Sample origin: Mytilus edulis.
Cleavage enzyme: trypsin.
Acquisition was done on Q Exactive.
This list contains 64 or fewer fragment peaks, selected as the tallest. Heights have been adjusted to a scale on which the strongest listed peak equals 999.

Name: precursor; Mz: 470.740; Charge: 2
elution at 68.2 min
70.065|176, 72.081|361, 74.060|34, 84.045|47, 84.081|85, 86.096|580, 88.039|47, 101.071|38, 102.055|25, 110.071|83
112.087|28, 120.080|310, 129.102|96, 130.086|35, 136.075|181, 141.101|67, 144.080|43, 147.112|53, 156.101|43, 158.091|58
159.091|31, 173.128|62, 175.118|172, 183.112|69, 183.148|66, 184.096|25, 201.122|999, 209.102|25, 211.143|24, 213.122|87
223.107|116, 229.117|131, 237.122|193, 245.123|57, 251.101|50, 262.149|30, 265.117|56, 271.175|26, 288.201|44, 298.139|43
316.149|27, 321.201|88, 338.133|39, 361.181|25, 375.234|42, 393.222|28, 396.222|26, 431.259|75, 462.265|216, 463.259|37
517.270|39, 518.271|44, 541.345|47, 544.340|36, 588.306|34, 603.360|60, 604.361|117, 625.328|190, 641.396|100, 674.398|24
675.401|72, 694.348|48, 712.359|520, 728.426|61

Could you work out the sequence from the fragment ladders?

With m/z 470.740 and charge 2+, the precursor has a neutral mass of 939.465 Da.

y ions in order from the C-terminus, measured from water plus a proton (19.018):
y1 175.118: +156.100 = R
y2 262.149: +87.031 = S
y3 375.234: +113.085 = L/I
y4 462.265: +87.031 = S
y5 625.328: +163.063 = Y
y6 712.359: +87.031 = S
From the end of the y ladder to the whole peptide (MH+): 228.11 = perhaps D + L/I, or E + V (order unknown)

Start at 1.007 (a proton) and follow the b series from the N-terminus:
b2 229.117: +228.110 = perhaps D + L/I, or E + V, or M + P (order unknown)
b3 316.149: +87.032 = S

These singly charged ions give only part of the sequence: <gap 228.110>SYSLSR. Any L could be I.

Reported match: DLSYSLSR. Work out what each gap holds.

228.110: DL, 228.111 by calculation
The peptide's calculated mass is 939.466 Da.

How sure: near certain
Peak identities: 86.10 imm(L/I), 88.04 a1, 112.09 imm(R-NH3), 136.08 imm(Y), 158.09 y1-NH3, 175.12 y1, 201.12 a2, 223.11 int. SY-CO, 229.12 b2, 245.12 y2-NH3, 251.10 int. SY, 262.15 y2, 298.14 b3-H2O, 316.15 b3, 338.13 int. SYS, 375.23 y3, 462.27 y4, 625.33 y5, 694.35 y6-H2O, 712.36 y6